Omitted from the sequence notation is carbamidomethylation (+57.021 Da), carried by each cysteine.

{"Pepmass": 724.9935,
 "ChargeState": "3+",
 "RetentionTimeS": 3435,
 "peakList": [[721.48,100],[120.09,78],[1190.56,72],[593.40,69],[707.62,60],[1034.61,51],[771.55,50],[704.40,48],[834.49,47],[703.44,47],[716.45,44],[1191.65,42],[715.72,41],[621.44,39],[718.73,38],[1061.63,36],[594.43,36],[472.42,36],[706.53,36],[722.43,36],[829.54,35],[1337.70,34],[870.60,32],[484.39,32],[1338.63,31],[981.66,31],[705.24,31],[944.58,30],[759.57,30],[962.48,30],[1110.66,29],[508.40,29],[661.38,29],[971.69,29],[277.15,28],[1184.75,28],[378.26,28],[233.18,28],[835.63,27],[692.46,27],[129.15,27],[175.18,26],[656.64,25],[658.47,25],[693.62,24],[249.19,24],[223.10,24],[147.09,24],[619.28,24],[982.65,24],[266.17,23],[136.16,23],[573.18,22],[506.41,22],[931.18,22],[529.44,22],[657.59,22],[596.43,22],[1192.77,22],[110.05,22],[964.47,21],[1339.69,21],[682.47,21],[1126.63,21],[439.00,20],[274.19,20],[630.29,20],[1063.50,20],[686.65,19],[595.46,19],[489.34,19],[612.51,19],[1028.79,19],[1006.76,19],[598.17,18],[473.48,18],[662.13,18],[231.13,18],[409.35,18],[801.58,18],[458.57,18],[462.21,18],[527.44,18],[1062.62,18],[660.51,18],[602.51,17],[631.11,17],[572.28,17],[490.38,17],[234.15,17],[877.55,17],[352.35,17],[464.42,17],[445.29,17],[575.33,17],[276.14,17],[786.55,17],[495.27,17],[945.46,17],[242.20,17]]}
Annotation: 120.09 = immonium F, 129.15 = y1-18, 147.09 = y1, 231.13 = b2, 378.26 = y4, 489.34 = y5-17, 506.41 = y5, 572.28 = b5-18, 573.18 = b5-17, 575.33 = y6-18, 593.40 = y6, 594.43 = y6 M+1, 721.48 = y7, 722.43 = y7 M+1, 834.49 = y8, 835.63 = y8 M+1, 877.55 = b7, 964.47 = b8, 981.66 = y9, 982.65 = y9 M+1, 1063.50 = b9, 1110.66 = y10
Interpretation: Q[Deamidated]TDDEMRSVEFLQSQSGSK
Conf.: very strong, 99%
Modified residues: deamidation on Q1
Formula: C88H141N25O37S
Error: -2.5 ppm
Cleavages seen: 11 of 18
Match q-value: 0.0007
Residues whose order the peaks leave open: Q1-T2, D3-R7, S16-S18

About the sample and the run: Source species: Toxoplasma gondii. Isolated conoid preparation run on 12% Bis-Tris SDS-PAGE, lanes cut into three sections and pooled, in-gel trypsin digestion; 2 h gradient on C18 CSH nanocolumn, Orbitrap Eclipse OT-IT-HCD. Protease for the digest: trypsin. Run on Orbitrap Eclipse. MS2 resolution: low (0.5 m/z tolerance).